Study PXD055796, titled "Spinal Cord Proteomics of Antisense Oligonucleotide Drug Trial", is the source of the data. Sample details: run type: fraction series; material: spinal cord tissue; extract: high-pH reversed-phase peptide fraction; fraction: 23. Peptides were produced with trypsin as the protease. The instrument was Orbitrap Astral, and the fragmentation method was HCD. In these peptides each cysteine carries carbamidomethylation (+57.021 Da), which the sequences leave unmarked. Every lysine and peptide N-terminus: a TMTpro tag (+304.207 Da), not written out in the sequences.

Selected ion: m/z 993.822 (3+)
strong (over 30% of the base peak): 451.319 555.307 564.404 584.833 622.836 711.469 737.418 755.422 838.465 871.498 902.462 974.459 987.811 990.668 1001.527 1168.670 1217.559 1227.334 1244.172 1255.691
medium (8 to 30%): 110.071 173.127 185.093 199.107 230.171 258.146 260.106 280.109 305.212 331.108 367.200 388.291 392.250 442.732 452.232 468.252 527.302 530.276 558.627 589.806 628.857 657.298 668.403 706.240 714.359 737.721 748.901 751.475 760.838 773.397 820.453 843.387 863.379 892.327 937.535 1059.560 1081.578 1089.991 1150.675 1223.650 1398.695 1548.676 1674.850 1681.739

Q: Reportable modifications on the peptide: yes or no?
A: Yes. Modification(s): oxidation on M5.

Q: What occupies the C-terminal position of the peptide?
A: K, lysine.

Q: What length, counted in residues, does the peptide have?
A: The peptide is 21 residues long.

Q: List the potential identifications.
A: {"SYLSM(ox)VGSCCTSASPTVCFLK": "99%"}

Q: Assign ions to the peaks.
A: y1 (451.32) | y2 (564.40) | y3 (711.47) | y4 (871.50) | y7 (1168.67) | y7++ (584.83) | y8 (1255.69) | y12 (1674.85) | b1 (392.25) | b2 (555.31) | b3 (668.40) | b4 (755.42) | b5 (902.46) | b6 (1001.53) | y6-H2O++ (527.30) | y7-H2O (1150.68) | y11-H2O++ (748.90) | b4-H2O (737.42) | b5-CH4SO (838.47) | b6-CH4SO (937.54) | b8-CH4SO (1081.58) | b11-H2O (1548.68) | p-H2O+++ (987.81) | int SP (185.09) | int PT (199.11) | int VC (260.11) | cleaved tag (305.21)

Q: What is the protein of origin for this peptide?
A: Vitamin D-binding protein (GC, P02774), residues 181 to 201.